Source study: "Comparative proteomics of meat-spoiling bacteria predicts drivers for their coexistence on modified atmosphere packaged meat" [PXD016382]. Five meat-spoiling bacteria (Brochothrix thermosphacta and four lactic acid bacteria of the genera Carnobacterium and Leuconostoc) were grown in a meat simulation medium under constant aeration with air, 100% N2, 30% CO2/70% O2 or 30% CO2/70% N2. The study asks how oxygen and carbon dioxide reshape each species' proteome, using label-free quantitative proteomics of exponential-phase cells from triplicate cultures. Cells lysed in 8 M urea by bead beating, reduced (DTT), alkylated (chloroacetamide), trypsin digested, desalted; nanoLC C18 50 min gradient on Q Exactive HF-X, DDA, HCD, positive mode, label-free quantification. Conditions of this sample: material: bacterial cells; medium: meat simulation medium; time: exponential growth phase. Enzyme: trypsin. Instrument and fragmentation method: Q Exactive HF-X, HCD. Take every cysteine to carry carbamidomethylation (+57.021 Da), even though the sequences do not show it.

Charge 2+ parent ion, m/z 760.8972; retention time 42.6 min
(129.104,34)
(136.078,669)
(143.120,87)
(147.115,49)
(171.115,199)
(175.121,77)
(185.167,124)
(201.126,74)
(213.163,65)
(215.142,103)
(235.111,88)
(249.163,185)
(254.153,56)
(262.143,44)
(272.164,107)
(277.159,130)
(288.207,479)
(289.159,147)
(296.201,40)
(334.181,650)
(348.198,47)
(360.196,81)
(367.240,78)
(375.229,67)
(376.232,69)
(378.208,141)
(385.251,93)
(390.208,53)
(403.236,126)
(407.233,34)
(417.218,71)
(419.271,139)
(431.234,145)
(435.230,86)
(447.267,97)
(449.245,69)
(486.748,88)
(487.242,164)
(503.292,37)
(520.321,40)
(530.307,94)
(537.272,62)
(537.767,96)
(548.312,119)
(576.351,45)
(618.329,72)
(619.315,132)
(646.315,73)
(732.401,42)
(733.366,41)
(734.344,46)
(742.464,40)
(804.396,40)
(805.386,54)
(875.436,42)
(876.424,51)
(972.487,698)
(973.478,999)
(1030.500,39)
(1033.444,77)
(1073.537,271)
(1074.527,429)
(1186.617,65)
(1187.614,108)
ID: VAYITPAADTN[+0.9840]DIR
Probability: 0.95
Calculated mass: 1519.7518 Da
Protein: Cell shape-determining protein MreC (mreC, A0AAW8RB56)
Taxon: Carnobacterium divergens
Precursor neutral mass: 1519.780 Da
Annotated peaks: [(973.478, "y9"), (136.078, "immonium Y"), (334.181, "b3"), (288.207, "y2"), (1074.527, "y10"), (171.115, "b2"), (249.163, "int YI-CO"), (487.242, "y9²⁺"), (378.208, "int YIT"), (419.271, "a4"), (619.315, "y5"), (277.159, "int YI"), (403.236, "y3"), (548.312, "b5"), (1187.614, "y11"), (215.142, "int IT"), (447.267, "b4"), (537.767, "y10²⁺"), (530.307, "b5-H2O"), (235.111, "int AY"), (143.120, "a2"), (360.196, "int YIT-H2O"), (175.121, "y1"), (449.245, "int AYIT"), (805.386, "y7"), (876.424, "y8"), (348.198, "int AYI"), (734.344, "y6"), (520.321, "a5")]